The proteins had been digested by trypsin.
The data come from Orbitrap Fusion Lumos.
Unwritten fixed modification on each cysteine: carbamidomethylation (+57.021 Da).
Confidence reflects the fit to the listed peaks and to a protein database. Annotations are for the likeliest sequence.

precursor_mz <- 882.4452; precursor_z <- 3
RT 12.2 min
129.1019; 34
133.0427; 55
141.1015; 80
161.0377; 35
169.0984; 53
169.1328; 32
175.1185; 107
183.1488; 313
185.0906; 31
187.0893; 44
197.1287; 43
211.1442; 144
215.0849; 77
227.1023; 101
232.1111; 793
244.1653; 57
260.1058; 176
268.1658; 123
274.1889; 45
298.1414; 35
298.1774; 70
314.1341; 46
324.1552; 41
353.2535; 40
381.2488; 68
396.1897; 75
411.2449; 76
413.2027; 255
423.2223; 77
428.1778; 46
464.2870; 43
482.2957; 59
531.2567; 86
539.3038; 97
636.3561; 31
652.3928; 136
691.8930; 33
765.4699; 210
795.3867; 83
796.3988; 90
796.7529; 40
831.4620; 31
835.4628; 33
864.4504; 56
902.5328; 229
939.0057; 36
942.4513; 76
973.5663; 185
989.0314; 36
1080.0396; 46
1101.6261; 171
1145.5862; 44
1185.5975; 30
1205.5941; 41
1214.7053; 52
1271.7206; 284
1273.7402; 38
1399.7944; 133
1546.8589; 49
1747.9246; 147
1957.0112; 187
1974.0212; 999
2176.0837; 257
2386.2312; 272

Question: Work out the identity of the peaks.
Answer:
y17	1974.0212
a2	232.1111
int. PL-28	183.1488
y11	1271.7206
y21	2386.2312
y19	2176.0837
int. PLSD	413.2027
y7	902.5328
y6	765.4699
y17-17	1957.0112
y8	973.5663
b2	260.1058
y9	1101.6261
y15	1747.9246
int. PL	211.1442
y5	652.3928
y12	1399.7944
y1	175.1185
int. PE	227.1023
y4	539.3038
y3	411.2449
int. PLS	298.1774
a1	133.0427
y10	1214.7053
y13	1546.8589
int. PES	314.1341
int. PESN	428.1778
y19-17^2	1080.0396
y2	274.1889
int. VP	197.1287
y16^2	939.0057
y12-17^2	691.8930
int. VP-28	169.1328

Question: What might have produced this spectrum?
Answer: {"CVPLSDPESNFQGLQAHLLQHVR": "almost certain, 99%"}

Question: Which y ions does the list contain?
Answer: y1, y2, y3, y4, y5, y6, y7, y8, y9, y10, y11, y12, y13, y15, y16, y17, y19 and y21.

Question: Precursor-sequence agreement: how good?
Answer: By calculation the m/z is 882.4466, which means an error of -1.6 ppm.

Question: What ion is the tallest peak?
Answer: The m/z 1974.0212 peak is y17, meaning the last 17 residues (PESNFQGLQAHLLQHVR), charge 1+.

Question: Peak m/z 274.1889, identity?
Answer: At m/z 274.1889: y2, corresponding to the last 2 residues (VR), charge 1+.